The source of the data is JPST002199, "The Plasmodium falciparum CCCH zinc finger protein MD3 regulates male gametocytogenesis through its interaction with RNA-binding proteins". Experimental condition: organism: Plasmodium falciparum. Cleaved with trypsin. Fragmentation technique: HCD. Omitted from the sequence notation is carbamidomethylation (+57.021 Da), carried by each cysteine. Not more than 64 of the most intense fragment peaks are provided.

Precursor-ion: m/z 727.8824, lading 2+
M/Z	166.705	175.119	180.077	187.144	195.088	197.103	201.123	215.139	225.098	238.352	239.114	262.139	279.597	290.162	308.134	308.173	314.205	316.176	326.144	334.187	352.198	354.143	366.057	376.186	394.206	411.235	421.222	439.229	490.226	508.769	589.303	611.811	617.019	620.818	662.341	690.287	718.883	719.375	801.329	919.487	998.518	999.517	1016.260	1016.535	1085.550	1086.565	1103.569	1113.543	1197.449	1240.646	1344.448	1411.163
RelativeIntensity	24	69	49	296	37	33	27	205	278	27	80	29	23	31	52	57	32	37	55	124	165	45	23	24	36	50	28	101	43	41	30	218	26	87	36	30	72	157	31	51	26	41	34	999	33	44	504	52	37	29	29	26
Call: ITHSPTVSQVTER, 0.99
Modifications: none | Molecular formula: C61H103N19O22 | Theoretical neutral mass: 1453.7525 Da | Matched intensity: 81% | Bonds covered: 6 of 12 | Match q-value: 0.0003
Fragment matches:
175.119  y1
187.144  a2
197.103  internal HS-CO
201.123  internal TV
215.139  b2
225.098  internal HS
239.114  internal TH
308.134  internal THS-H2O
326.144  internal THS
334.187  b3-H2O
352.198  b3
411.235  a4
421.222  b4-H2O
439.229  b4
508.769  y9++
611.811  y11-H2O++
620.818  y11++
662.341  y12-H2O++
718.883  precursor-H2O++
719.375  y6
919.487  y8
998.518  y9-H2O
999.517  y9-NH3
1016.535  y9
1085.550  y10-H2O
1103.569  y10